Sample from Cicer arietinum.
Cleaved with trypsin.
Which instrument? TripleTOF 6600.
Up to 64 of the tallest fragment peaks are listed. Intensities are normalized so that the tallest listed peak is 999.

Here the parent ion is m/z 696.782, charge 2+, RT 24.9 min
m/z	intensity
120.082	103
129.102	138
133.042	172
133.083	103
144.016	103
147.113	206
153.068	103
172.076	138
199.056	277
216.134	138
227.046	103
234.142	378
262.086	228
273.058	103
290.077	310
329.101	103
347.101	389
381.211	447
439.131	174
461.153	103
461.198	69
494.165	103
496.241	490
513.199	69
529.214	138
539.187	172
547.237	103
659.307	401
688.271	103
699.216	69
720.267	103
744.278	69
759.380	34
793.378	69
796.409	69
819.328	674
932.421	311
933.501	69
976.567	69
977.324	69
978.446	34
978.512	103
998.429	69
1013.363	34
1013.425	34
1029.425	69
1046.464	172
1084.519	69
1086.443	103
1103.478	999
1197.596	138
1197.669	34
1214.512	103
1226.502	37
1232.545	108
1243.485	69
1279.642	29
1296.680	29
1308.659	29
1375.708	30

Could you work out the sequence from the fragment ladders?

Precursor record: m/z 696.782 | charge 2+ | neutral mass 1391.549 Da.

y series read C-terminus first; origin at water plus a proton (19.018):
y1 147.113: +128.095 = K
y2 234.142: +87.029 = S
y3 381.211: +147.069 = F
y4 496.241: +115.030 = D
y5 659.307: +163.066 = Y
y6 819.328: +160.021 = C(+57.02)
y7 932.421: +113.093 = L/I
y8 1046.464: +114.043 = N
y9 1103.478: +57.014 = G
Subtract the last y ion from the whole peptide (MH+): 289.08 = maybe C(+57.02) + E; order not shown

Here is the b series, read from the N-terminus and starting from a proton (1.007):
b2 290.077: +289.070 = maybe C(+57.02) + E; order not shown
b3 347.101: +57.024 = G
b4 461.153: +114.052 = N

That gives {289.070}GNLC[+57.0215]YDFSK; these steps do not settle the rest. L is written for L/I.

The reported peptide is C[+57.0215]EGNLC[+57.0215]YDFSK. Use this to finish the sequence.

289.070 Da is C[+57.0215]E, whose residues add up to 289.073.
The peptide's calculated mass is 1391.549 Da.

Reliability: 99%
Annotated peaks:
147.11  y1 +K
234.14  y2 +S
381.21  y3 +F
496.24  y4 +D
659.31  y5 +Y
819.33  y6 +C[+57.0215]
932.42  y7 +L
1046.46  y8 +N
1103.48  y9 +G
1232.55  y10 +E
290.08  b2 +C[+57.0215]E
347.10  b3 +G
461.15  b4 +N
129.10  y1-H2O
216.13  y2-H2O
1029.43  y8-NH3
1086.44  y9-NH3
1214.51  y10-H2O
133.04  a1
262.09  a2
688.27  precursor-NH3++
439.13  C[+57.0215]YD internal
513.20  YDFS internal
120.08  imm F